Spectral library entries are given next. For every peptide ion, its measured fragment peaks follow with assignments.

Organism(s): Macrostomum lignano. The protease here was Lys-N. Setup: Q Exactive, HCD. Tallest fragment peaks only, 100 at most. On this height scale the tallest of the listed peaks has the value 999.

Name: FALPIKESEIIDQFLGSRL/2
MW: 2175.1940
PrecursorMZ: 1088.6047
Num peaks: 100
101.072 164 immonium Q
102.056 81 immonium E
110.072 104
116.071 65
120.081 426 immonium F
129.066 56
129.103 999
130.050 108
130.066 61
136.076 207
138.055 81
147.077 143
147.113 44
157.134 46 int. AL-CO
159.092 130
171.113 63 int. LG
178.054 82
183.150 450 int. LP-CO
184.074 57
185.129 56 int. AL
187.108 51
191.118 163 a2
197.129 48
201.124 61
210.026 57
211.145 333 int. LP
217.082 57 int. ES
219.113 636 b2
226.119 67
228.172 59
240.135 82 int. KE-H2O
242.150 57
242.187 57 int. IK
244.130 44
258.146 46 int. KE
282.182 55 int. ALP
287.176 59
293.114 45
303.877 81
310.177 45
316.166 90
324.229 48 int. LPI
332.197 157 b3
339.240 373 int. PIK
399.225 85
401.258 59 a4
429.251 193 b4
432.257 190 y4
441.216 54
450.273 67
468.282 149 int. PIKE
512.257 67
542.337 48 b5
545.343 113 y5
628.343 64
631.321 132
648.346 146
675.881 60
684.358 80 int. PIKESE
684.884 45
685.374 47
692.411 88 y6
700.394 46
731.383 65
731.714 66
749.030 47
755.732 51
779.412 63
797.443 146
799.472 76 b7
817.942 295 y14^2
820.470 523 y7
822.941 55
866.466 45
910.522 75
914.504 74 y16-NH3^2
923.012 501 y16^2
935.496 307 y8
942.538 64
958.515 50
979.558 107 y17^2
980.050 144
1032.059 60
1048.580 244 y9
1079.601 66 precursor-H2O^2
1161.667 192 y10
1174.580 78
1209.627 44
1270.646 55
1273.651 57
1290.698 125 y11
1292.683 43
1300.676 59
1356.751 55 b12
1377.742 368 y12
1488.775 59 y13-H2O
1506.784 379 y13
1634.874 221 y14
1748.965 67
1845.010 190 y16
Chance of being right: 99%